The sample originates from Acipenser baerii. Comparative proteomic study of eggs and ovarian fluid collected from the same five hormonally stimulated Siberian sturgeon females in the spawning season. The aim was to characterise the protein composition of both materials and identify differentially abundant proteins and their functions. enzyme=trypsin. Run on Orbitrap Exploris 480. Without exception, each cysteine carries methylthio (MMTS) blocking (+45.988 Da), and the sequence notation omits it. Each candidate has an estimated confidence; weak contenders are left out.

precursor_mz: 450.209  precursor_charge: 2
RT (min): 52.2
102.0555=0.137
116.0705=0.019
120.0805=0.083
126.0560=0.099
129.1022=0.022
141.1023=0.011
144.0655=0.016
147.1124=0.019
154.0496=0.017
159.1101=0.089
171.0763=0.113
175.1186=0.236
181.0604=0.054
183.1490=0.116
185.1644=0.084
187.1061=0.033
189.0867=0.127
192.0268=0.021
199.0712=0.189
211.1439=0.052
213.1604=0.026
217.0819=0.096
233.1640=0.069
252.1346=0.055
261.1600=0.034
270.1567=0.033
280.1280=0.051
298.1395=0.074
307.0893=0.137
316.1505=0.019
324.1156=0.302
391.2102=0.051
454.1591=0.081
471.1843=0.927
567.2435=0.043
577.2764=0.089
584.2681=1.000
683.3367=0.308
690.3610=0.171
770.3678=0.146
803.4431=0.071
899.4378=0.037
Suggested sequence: ESVLFCR
P(correct): 99%
Modifications: only the fixed ones | Molecular formula: C38H62N10O11S2 | Theoretical neutral mass: 898.4041 Da
Explained peaks: a1+ = 102.0555, imm F = 120.0805, y1+ = 175.1186, internal-VL-CO = 185.1644, internal-SV = 187.1061, a2+ = 189.0867, b2-H2O+ = 199.0712, internal-VL = 213.1604, b2+ = 217.0819, internal-LF-CO = 233.1640, internal-LF = 261.1600, b3-H2O+ = 298.1395, y2-NH3+ = 307.0893, b3+ = 316.1505, y2+ = 324.1156, y3-NH3+ = 454.1591, y3+ = 471.1843, y4-NH3+ = 567.2435, y4+ = 584.2681, y5+ = 683.3367, y6+ = 770.3678